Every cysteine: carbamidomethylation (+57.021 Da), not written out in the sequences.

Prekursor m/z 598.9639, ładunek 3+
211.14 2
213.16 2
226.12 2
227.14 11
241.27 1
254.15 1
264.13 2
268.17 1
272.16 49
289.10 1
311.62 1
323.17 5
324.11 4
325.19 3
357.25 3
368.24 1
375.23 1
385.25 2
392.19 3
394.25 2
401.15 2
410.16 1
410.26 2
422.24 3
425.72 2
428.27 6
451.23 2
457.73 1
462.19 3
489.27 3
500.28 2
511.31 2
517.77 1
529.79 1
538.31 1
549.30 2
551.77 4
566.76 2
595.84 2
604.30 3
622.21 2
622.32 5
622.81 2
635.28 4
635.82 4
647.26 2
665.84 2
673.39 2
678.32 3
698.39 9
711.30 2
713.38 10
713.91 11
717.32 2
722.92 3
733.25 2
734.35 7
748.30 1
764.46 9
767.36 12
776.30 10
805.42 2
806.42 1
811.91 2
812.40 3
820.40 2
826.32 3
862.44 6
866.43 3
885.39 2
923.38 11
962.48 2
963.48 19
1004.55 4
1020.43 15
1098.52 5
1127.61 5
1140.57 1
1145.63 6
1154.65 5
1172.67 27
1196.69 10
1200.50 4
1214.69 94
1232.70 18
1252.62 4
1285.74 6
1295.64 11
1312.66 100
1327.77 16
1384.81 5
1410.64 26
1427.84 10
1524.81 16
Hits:
1) TAVIPINGS[Phospho]PRT[Phospho]PRR (confidence 0.99)
Molecular formula: C70H125N25O26P2
Precursor mass error: -0.2 ppm
Matched intensity: 36%
Backbone bonds with an ion: 6 of 14
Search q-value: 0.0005
From protein: Retinoblastoma-associated protein (RB1, P06400)
Location: 241-255
Species: Homo sapiens
Neutral mass: 1793.870 Da
Order not shown by the fragments: T1-A2, P5-I6, N7-S9, P10-T12, P13-R15
What each peak is:
mz,ion
428.27,y_3
862.44,y_6
1200.50,y_9
1410.64,y_11
811.91,y_13++
272.16,b_3
385.25,b_4
410.26,y_3-H2O
511.31,y_4-H3PO4
764.46,y_6-H3PO4
551.77,y_9-H3PO4++
1312.66,y_11-H3PO4
713.38,y_12-H3PO4++
1524.81,y_13-H3PO4
254.15,b_3-H2O
357.25,a_4
325.19,int(PIN)
812.40,y_13++ M+1

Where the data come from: In terms of species, the sample is from Homo sapiens. Cleaved with trypsin. The data come from Q Exactive HF-X. Multiply charged fragments may be listed at their singly charged m/z, since the data were charge-deconvoluted.